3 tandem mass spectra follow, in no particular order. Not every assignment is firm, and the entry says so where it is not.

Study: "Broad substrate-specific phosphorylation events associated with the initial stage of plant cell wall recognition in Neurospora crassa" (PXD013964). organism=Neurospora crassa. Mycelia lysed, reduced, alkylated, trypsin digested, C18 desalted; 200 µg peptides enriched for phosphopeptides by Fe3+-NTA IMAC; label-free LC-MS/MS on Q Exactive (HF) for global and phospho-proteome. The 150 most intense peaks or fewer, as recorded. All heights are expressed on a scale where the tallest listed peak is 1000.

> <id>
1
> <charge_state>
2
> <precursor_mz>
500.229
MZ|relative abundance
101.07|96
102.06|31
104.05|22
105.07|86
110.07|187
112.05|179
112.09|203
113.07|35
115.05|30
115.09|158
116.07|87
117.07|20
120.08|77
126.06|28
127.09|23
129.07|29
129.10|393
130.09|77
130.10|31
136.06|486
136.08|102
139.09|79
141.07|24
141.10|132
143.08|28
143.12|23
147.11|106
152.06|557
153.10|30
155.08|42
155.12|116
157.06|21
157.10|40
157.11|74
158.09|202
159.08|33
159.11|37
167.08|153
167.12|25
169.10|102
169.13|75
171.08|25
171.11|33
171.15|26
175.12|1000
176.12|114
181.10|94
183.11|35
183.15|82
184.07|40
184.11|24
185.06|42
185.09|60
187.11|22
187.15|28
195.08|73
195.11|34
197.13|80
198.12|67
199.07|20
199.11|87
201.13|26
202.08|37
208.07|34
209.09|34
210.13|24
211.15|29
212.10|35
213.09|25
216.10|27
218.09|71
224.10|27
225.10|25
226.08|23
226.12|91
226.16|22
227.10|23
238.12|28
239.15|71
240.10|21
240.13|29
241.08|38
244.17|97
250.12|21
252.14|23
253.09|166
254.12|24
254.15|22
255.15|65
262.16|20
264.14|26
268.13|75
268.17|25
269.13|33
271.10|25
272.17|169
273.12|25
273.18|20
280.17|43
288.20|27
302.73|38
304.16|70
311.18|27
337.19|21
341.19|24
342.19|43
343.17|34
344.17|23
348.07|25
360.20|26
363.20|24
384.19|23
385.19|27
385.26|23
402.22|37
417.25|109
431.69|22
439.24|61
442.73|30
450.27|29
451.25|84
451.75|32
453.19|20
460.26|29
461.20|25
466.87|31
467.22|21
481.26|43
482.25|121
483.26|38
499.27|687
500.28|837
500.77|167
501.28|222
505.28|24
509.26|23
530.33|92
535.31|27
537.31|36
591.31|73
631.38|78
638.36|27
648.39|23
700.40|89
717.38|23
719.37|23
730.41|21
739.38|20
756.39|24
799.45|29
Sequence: SNS[Phospho]TLIER (prob. 90%); S[Phospho]NSTLIER (prob. 5%)
Ion assignments, assuming the first:
102.06 → E immonium
112.09 → R-NH3 immonium
157.11 → y1-H2O
158.09 → y1-NH3
175.12 → y1
176.12 → y1 iso1
184.07 → b2-H2O
185.06 → b2-NH3
202.08 → b2
271.10 → b3-H3PO4
304.16 → y2
417.25 → y3
530.33 → y4
631.38 → y5
700.40 → y6-H3PO4

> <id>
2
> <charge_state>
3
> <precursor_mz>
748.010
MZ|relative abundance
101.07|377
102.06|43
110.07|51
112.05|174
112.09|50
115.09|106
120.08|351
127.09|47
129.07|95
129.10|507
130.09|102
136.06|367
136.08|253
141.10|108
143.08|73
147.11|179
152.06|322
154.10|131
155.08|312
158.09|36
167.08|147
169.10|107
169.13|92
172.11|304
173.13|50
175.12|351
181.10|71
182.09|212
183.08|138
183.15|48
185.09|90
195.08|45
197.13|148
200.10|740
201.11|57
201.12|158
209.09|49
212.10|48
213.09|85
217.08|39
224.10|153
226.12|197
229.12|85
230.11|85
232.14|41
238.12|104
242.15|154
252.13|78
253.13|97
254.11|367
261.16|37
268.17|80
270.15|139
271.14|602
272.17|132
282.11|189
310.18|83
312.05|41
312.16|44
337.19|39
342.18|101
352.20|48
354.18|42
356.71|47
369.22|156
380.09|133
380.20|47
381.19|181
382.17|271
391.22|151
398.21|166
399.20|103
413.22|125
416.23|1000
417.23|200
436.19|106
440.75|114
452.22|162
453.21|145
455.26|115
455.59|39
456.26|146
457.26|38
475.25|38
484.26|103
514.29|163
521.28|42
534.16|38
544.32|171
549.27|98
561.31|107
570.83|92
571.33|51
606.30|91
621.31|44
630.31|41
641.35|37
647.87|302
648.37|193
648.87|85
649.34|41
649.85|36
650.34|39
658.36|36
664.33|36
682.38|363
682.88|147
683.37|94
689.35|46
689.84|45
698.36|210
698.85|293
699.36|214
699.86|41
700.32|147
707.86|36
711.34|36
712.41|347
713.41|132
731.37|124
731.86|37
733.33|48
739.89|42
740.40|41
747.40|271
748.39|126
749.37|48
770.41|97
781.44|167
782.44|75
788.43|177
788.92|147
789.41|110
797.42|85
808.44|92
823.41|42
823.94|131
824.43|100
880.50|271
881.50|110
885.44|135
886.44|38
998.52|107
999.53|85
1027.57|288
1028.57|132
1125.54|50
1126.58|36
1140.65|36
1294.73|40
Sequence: QAAQAPDS[Phospho]PGLFVS[Phospho]PAKPSGR with an M+1 precursor (prob. 99%)
Ion assignments:
101.07 → a1
112.09 → R-NH3 immonium
115.09 → internal AA-CO
120.08 → F immonium
127.09 → internal PG-CO
141.10 → internal AP-CO
143.08 → internal AA
155.08 → internal PG
158.09 → y1-NH3
167.08 → internal PS-H2O
169.10 → internal AP
172.11 → a2
175.12 → y1
182.09 → b2-H2O
183.08 → b2-NH3
185.09 → internal PS
200.10 → b2
201.11 → b2 iso1
213.09 → internal PD
232.14 → y2
253.13 → b3-H2O
254.11 → b3-NH3
261.16 → internal LF
268.17 → internal PGL
271.14 → b3
342.18 → internal AAQA
356.71 → y7++
380.09 → internal PDS[Phospho]
381.19 → b4-H2O
382.17 → b4-NH3
391.22 → y8-H3PO4++
399.20 → b4
416.23 → y4
417.23 → y4 iso1
440.75 → y9-H3PO4++
452.22 → b5-H2O
453.21 → b5-NH3
514.29 → y10-H3PO4++
534.16 → internal PDS[Phospho]PG
544.32 → y5
570.83 → y11-H3PO4++
571.33 → y11-H3PO4++ iso1
647.87 → y13-H3PO4++
648.37 → y13-H3PO4++ iso1
648.87 → y13-H3PO4++ iso2
712.41 → y7
713.41 → y7 iso1
731.37 → y14-H3PO4++
731.86 → y14-H3PO4++ iso1
781.44 → y8-H3PO4
782.44 → y8-H3PO4 iso1
880.50 → y9-H3PO4
881.50 → y9-H3PO4 iso1
1027.57 → y10-H3PO4
1028.57 → y10-H3PO4 iso1
1125.54 → y10
1140.65 → y11-H3PO4
1294.73 → y13-H3PO4

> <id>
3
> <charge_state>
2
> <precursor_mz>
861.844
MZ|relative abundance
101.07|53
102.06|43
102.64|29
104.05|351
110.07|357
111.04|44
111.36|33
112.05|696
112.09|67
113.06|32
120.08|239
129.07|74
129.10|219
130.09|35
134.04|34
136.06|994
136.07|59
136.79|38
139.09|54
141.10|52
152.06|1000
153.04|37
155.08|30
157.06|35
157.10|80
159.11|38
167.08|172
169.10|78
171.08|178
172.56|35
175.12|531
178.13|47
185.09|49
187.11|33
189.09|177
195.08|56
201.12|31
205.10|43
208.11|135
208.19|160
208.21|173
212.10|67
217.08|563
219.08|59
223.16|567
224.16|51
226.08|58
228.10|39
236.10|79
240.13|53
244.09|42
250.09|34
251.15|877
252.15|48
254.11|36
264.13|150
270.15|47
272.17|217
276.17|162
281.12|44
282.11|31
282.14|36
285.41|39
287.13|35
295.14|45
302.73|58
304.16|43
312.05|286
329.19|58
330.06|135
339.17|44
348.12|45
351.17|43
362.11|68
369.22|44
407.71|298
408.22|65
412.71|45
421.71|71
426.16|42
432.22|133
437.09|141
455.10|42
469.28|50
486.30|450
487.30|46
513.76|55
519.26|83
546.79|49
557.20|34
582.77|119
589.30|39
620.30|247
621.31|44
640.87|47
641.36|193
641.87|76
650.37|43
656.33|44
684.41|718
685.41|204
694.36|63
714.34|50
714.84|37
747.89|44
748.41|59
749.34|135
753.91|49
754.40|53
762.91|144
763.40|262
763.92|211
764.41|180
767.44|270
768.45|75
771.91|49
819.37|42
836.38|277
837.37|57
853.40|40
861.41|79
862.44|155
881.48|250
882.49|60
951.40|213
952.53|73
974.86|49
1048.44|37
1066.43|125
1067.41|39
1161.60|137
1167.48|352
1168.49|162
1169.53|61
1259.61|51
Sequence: TDMSS[Phospho]AANT[Phospho]PTPITR (prob. 50%); TDMS[Phospho]SAANT[Phospho]PTPITR (prob. 45%)
Ion assignments, assuming the first:
104.05 → M immonium
112.09 → R-NH3 immonium
175.12 → y1
189.09 → a2
217.08 → b2
276.17 → y2
348.12 → b3
469.28 → y4-NH3
486.30 → y4
487.30 → y4 iso1
684.41 → y6
685.41 → y6 iso1
767.44 → y7-H3PO4
768.45 → y7-H3PO4 iso1
881.48 → y8-H3PO4
882.49 → y8-H3PO4 iso1